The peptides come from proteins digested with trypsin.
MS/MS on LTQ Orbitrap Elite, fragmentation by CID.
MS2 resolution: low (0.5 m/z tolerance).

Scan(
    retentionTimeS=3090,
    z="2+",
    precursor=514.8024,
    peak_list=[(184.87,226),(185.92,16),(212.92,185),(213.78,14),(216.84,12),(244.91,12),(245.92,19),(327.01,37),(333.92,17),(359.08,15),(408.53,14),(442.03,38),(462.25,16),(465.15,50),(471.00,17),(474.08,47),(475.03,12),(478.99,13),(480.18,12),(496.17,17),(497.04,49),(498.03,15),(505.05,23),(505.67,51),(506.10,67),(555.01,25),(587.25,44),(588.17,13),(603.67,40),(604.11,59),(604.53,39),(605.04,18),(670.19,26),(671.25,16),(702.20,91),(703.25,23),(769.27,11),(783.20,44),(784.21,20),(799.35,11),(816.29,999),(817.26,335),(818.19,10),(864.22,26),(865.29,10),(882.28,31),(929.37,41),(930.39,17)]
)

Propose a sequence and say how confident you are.
VINDLDIVK
Posterior probability: 99%

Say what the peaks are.
184.87 -> a2; 212.92 -> b2; 327.01 -> b3; 359.08 -> y3; 442.03 -> b4; 465.15 -> y8^2+; 474.08 -> y4; 475.03 -> y4 13C; 505.67 -> prec-H2O^2+; 555.01 -> b5; 587.25 -> y5; 588.17 -> y5 13C; 670.19 -> b6; 702.20 -> y6; 703.25 -> y6 13C; 783.20 -> b7; 784.21 -> b7 13C; 816.29 -> y7; 817.26 -> y7 13C; 864.22 -> b8-H2O; 882.28 -> b8; 929.37 -> y8; 930.39 -> y8 13C

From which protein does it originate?
DUF1344 domain-containing protein (GGE16_000745, A0AAE2MG50, Rhizobium leguminosarum), residues 97 to 105 (shared; other genes: 4).

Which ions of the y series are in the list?
y3, y4, y5, y6, y7 and y8.

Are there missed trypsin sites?
Missed cleavages: none.